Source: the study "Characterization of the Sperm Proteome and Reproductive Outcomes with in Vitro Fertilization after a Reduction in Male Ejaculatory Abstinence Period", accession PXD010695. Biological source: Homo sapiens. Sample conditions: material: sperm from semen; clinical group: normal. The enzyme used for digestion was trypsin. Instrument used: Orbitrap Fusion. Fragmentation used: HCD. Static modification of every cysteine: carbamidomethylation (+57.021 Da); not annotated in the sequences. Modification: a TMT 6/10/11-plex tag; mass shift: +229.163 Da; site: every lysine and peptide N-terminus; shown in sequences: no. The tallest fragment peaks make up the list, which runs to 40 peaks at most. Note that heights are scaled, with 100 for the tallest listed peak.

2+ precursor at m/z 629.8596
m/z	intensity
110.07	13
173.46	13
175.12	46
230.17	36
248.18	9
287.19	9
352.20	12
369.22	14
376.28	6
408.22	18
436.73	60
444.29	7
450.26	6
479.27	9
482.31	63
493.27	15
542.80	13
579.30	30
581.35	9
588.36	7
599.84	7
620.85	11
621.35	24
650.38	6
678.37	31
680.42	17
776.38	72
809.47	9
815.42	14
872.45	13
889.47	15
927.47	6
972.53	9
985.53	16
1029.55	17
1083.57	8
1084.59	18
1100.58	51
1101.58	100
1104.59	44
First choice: GYEVHGIVR, probability 0.99
PTMs: only the fixed ones | Calculated monoisotopic mass: 1257.7033 Da | Explained intensity: 46% | Cleavages seen: 8 of 8 | Protein's organism: Homo sapiens
Ion assignments: 110.07 [immonium H] | 175.12 [y1+] | 230.17 [whole tag] | 287.19 [b1+] | 408.22 [b5++] | 436.73 [b6++] | 444.29 [y4+] | 450.26 [b2+] | 493.27 [b7++] | 542.80 [b8++] | 579.30 [b3+] | 581.35 [y5+] | 620.85 [p-H2O++] | 621.35 [p-NH3++] | 678.37 [b4+] | 680.42 [y6+] | 809.47 [y7+] | 815.42 [b5+] | 872.45 [b6+] | 972.53 [y8+] | 985.53 [b7+]
Probable second peptide in the scan: TAVCDIPPR/2 at m/z 629.34, with 369.22 [y3+] | 482.31 [y4+] | 776.38 [b5+] | 889.47 [b6+] | 927.47 [y8+] | 1083.57 [b8+]